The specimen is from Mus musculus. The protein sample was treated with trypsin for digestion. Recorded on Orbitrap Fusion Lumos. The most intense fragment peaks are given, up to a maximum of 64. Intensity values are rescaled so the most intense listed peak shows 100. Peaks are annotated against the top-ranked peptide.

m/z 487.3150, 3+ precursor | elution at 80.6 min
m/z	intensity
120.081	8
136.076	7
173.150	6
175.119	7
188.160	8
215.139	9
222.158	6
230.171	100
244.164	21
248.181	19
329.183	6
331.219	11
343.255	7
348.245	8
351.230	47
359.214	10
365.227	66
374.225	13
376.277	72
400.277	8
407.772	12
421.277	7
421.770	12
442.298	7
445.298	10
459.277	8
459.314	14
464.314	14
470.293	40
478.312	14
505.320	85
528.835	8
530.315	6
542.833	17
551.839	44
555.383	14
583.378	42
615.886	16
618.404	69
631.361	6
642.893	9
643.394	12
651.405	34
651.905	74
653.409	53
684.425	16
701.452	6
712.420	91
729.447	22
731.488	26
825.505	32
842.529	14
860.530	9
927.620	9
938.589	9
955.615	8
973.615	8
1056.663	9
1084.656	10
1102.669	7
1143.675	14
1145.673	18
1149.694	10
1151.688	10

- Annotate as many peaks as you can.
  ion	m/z
y(1) +K(tmt)	376.277
y(2) +E	505.320
y(3) +L	618.404
y(4) +I	731.488
y(5) +E	860.530
y(6) +L	973.615
b(1) +(tmt)-T	331.219
b(2)++ +R	244.164
b(4) +LE	729.447
b(4)++	365.227
b(5) +I	842.529
b(5)++	421.770
b(6) +L	955.615
b(6)++	478.312
b(7) +E	1084.656
b(7)++	542.833
b(2)-NH3	470.293
b(3)-NH3	583.378
b(4)-NH3	712.420
b(5)-NH3	825.505
b(6)-NH3	938.589
a(4)	701.452
a(6)	927.620
a(7)	1056.663
tag ion	230.171

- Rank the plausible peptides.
  1. (tmt)-TRLEILEK(tmt) (prob. 0.99)

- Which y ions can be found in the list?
  y1, y2, y3, y4, y5 and y6.

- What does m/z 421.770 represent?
  m/z: 421.770 | Ion: b(5)++ | Description: the first 5 residues (TRLEI), charge 2+

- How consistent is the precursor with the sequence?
  Calculation gives m/z 487.3131, hence an error of +3.8 ppm.